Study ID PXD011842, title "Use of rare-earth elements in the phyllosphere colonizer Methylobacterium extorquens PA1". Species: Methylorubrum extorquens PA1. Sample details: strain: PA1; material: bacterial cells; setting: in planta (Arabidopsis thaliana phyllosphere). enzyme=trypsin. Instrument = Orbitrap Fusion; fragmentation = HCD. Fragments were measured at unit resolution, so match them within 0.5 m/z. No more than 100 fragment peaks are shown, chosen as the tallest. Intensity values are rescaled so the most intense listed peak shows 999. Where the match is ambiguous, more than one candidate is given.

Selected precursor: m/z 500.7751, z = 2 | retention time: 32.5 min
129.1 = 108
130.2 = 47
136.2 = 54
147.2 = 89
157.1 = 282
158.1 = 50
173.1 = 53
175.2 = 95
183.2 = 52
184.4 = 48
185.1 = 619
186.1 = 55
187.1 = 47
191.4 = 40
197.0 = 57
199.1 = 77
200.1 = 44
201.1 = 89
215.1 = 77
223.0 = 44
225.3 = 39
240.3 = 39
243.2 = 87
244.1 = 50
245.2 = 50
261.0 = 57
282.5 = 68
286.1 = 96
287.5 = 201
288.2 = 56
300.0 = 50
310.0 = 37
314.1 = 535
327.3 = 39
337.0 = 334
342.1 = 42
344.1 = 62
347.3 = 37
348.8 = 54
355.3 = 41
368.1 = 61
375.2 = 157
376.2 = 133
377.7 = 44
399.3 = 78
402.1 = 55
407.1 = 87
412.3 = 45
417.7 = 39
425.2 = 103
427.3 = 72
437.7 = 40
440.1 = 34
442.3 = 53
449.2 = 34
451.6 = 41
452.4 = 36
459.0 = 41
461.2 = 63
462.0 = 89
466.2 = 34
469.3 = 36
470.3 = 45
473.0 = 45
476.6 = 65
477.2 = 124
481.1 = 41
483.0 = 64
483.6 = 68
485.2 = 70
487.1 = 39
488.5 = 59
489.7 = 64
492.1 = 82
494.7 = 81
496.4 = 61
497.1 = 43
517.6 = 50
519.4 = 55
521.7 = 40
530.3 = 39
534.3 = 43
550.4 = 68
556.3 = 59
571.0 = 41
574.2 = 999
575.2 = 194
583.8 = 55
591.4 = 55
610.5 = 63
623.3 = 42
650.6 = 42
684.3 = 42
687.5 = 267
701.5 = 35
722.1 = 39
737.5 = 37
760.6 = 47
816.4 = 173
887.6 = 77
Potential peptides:
1) LAELPTSGGR - 0.99
Molecular formula: C42H73N13O15
Mass error: +0.7 ppm
Matched intensity: 43%
Protein match: Patatin (BK022_11215, A0A1S1P9G9)
Position in protein: 326-335
Observed mass: 999.536 Da
Identified fragments:
157.1	y1-H2O or a2
175.2	y1
185.1	b2
215.1	y2-NH3
286.1	a3
314.1	b3
376.2	y4
399.3	a4
427.3	b4
477.2	y5
556.3	y6-H2O
574.2	y6
575.2	y6 iso1
687.5	y7
816.4	y8